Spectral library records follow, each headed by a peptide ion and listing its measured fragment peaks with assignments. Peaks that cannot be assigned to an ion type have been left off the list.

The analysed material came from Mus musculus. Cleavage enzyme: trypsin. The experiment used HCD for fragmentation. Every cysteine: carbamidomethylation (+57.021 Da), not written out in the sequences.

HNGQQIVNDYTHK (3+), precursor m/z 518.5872
101.071	42	imm(Q)
110.072	66	imm(H)
129.102	37	y1-18
130.086	7	y1-17
136.076	22	imm(Y)
147.113	12	y1
219.098	15	b4^2
239.114	11	int. TH
252.109	18	b2
266.161	16	y2-18
283.127	18	b5^2
284.172	26	y2
385.220	11	y3
437.189	40	b4
548.222	11	b5-17
548.279	11	y4
565.248	100	b5
650.336	8	a6
661.304	8	b6-17
663.309	16	y5
678.332	36	b6
760.325	10	y6-17
777.350	45	y6
876.420	29	y7
P(correct): 0.99

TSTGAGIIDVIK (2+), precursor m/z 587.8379
101.071	7	int. GA-28
129.066	7	int. GA
129.102	19	y1-18
130.086	19	y1-17
131.082	10	int. TG-28
141.066	7	int. TG-18
143.118	4	int. GI-28
147.113	41	y1
159.076	37	int. TG
161.092	79	a2
171.076	36	b2-18
171.113	5	int. GI
189.087	53	b2
212.103	16	int. TGA-18
215.102	5	int. DV
230.113	14	int. TGA
242.150	4	int. AGI
260.196	30	y2
272.124	15	b3-18
287.134	12	int. TGAG
299.171	4	int. GAGI
328.186	16	int. IDV
329.145	11	b4-18
359.265	24	y3
399.224	14	int. GIID
441.270	9	int. IIDV
474.292	33	y4
484.792	19	y10-18^2
700.459	18	y6
757.482	100	y7
828.519	38	y8
885.539	63	y9
986.588	36	y10
P(correct): 0.99